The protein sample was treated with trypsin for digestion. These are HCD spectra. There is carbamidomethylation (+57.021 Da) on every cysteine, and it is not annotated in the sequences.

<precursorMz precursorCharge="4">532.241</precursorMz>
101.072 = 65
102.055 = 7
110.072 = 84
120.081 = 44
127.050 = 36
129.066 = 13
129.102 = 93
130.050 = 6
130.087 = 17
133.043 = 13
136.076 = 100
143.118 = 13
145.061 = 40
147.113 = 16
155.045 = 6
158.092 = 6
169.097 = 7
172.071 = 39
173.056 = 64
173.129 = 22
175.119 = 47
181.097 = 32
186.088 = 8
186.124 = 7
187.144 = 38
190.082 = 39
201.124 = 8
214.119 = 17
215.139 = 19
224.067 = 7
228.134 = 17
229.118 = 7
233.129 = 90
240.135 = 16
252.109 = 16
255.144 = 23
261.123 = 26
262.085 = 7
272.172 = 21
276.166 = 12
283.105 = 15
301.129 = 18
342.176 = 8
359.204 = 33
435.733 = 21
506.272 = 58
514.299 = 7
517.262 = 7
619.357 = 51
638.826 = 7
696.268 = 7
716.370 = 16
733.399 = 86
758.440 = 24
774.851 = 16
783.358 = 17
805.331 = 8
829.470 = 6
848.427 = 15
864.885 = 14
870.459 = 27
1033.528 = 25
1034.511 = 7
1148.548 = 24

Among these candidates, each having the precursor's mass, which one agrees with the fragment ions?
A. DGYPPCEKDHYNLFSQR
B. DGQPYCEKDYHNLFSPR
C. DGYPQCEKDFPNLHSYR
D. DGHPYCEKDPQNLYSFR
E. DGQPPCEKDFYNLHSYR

The answer is B.

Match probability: 99%
Fragment ions: {"101.072": "Q immonium", "102.055": "E immonium", "110.072": "H immonium", "120.081": "F immonium", "133.043": "C(cam) immonium", "136.076": "Y immonium", "145.061": "a(2)", "155.045": "b(2)-H2O", "158.092": "y(1)-NH3", "173.056": "b(2)", "175.119": "y(1)", "186.088": "GQ internal", "228.134": "NL internal", "233.129": "PY-CO internal", "252.109": "HN internal", "255.144": "y(2)-NH3", "261.123": "PY internal", "272.172": "y(2)", "283.105": "b(3)-H2O", "301.129": "YH internal", "342.176": "y(3)-NH3", "359.204": "y(3)", "435.733": "y(7)++", "506.272": "y(4)", "517.262": "y(8)++", "619.357": "y(5)", "638.826": "y(10)++", "716.370": "y(6)-NH3", "733.399": "y(6)", "774.851": "y(12)-NH3++", "783.358": "y(12)++", "870.459": "y(7)", "1033.528": "y(8)", "1148.548": "y(9)"}